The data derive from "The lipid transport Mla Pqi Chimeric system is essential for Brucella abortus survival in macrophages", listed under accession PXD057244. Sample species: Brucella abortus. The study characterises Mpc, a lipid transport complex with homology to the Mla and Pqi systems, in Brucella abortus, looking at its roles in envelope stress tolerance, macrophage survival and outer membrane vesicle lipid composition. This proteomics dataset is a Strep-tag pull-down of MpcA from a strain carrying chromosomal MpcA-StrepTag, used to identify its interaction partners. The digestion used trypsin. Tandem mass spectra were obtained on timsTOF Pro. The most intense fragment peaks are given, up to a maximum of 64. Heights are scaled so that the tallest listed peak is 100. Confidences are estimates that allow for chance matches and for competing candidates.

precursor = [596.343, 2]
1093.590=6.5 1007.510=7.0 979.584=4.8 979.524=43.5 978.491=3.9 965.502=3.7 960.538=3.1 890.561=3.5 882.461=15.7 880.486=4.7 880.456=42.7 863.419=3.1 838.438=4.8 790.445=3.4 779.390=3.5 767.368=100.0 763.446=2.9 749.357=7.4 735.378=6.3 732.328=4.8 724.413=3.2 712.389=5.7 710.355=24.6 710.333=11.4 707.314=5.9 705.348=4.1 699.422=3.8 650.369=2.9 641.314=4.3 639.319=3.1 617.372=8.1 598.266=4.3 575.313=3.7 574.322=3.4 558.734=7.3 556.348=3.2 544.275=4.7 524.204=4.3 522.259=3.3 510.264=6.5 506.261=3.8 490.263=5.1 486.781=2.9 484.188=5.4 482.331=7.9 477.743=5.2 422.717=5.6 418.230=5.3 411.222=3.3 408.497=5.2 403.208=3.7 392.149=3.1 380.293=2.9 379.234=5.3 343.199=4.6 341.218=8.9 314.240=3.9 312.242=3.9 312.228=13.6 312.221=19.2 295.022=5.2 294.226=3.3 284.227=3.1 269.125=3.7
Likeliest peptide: VLVIGAETFSR
Estimated confidence: firm
Mods: none
Monoisotopic mass: 1190.6659 Da
Backbone bonds with an ion: 6 of 10
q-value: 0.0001
Protein: Beta-ketoacyl-[acyl-carrier-protein] synthase III (fabH, Q57DX4)
Protein positions: 135-145
Precursor neutral mass: 1190.671 Da
Residues the ladder does not order: V1-L2, T8-R11
Ions assigned:
ion	m/z
y(7)	767.368
y(9)	979.524
y(8)	880.456
y(6)	710.355
b(3)	312.228
internal-VIGA	341.218
b(5)	482.331
y(7)-H2O	749.357
y(4)	510.264
y(9)++	490.263
y(8)-NH3	863.419
y(5)	639.319